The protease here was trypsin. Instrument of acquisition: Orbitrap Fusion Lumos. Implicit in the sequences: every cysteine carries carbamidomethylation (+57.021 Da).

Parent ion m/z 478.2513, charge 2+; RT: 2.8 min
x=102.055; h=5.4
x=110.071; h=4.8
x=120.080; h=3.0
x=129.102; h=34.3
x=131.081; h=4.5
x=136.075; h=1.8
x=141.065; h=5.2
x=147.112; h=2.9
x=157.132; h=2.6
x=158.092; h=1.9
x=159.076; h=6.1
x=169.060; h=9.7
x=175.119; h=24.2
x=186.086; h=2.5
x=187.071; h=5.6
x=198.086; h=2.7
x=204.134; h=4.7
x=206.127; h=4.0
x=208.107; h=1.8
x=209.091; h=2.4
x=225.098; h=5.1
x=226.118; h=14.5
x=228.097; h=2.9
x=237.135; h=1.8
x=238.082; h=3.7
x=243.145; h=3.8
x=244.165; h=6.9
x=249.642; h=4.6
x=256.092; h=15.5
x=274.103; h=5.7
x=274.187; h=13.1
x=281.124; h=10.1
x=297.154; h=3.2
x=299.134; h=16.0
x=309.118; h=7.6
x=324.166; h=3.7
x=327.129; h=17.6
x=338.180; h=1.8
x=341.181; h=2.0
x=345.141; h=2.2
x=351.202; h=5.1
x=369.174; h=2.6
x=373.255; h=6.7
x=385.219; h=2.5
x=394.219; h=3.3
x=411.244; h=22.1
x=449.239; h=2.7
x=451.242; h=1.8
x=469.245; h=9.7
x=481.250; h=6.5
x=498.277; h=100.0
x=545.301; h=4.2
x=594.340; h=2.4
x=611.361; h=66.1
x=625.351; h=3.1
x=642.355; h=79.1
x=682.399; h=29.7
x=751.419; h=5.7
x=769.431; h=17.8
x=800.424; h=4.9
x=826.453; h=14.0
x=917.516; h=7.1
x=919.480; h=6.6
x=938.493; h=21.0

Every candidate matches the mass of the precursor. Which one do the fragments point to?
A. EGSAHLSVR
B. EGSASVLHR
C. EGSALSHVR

Selected: C, EGSALSHVR. In terms of matched b and y ions, the counts are 10 for A, 9 for B and 13 for C.

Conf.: 99%
Fragment assignments: 498.277 (y_4), 611.361 (y_5), 682.399 (y_6), 175.119 (y_1), 411.244 (y_3), 769.431 (y_7), 327.129 (b_4-18), 256.092 (b_3-18), 826.453 (y_8), 274.187 (y_2), 469.245 (parent-18^2), 169.060 (b_2-18), 481.250 (y_4-17), 159.076 (a_2), 751.419 (y_7-18), 274.103 (b_3), 187.071 (b_2), 102.055 (a_1), 225.098 (SH internal), 110.071 (immonium H), 249.642 (y_4^2), 324.166 (SHV internal), 394.219 (y_3-17), 385.219 (y_7^2), 594.340 (y_5-17), 345.141 (b_4), 158.092 (y_1-17), 237.135 (HV internal), 338.180 (LSH internal)